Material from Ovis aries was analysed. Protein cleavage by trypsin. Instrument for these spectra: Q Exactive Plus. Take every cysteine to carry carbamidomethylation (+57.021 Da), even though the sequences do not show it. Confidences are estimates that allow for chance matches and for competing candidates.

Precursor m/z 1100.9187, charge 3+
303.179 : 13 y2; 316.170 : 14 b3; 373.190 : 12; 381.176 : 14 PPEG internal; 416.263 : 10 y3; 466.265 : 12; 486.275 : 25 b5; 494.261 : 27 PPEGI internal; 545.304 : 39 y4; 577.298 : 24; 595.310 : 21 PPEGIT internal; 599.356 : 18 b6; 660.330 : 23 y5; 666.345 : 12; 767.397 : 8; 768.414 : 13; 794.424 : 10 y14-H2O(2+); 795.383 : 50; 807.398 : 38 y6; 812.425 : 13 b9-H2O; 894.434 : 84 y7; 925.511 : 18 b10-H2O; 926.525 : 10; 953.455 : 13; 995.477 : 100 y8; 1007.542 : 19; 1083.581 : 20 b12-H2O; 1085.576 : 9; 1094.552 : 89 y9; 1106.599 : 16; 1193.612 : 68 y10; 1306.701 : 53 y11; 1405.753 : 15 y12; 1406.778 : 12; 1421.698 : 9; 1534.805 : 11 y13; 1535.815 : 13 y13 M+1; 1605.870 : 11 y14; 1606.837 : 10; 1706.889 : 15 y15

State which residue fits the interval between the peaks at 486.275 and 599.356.
The gap comes to 113.081. The residue that fits is leucine or isoleucine (L/I), residue mass 113.084.

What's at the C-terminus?
Residue: arginine (R).

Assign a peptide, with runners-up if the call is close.
MAILGLGSSIGTPPEGITAEVLVVTSFDELQR
Chance of being right: 0.99